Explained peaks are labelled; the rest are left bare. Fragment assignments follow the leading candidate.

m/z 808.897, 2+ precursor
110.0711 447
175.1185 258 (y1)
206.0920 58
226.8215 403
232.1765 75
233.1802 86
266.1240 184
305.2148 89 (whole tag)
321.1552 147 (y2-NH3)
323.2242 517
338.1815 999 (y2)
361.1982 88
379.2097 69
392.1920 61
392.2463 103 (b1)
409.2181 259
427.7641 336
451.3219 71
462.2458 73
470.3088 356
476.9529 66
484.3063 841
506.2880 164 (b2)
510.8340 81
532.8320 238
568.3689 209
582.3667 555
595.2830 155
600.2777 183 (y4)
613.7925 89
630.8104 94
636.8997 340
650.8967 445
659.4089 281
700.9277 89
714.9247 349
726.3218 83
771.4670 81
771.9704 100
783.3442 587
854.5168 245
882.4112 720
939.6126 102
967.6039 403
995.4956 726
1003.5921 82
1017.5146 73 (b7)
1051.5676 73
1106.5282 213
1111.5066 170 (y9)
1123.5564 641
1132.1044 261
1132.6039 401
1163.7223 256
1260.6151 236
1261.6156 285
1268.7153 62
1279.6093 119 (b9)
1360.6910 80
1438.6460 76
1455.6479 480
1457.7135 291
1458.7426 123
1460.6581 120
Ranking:
#1 [TMTpro]-SNPLGEDFDYR, probability 0.99
Modified residues: a TMTpro tag on the N-terminus
Calculated monoisotopic mass: 1615.7803 Da
Backbone bonds with an ion: 5 of 10
Neutral mass: 1615.779 Da
Residues whose order the peaks leave open: P3-D7, F8-D9

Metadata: Digested with trypsin. The peptides were measured on Orbitrap Fusion Lumos.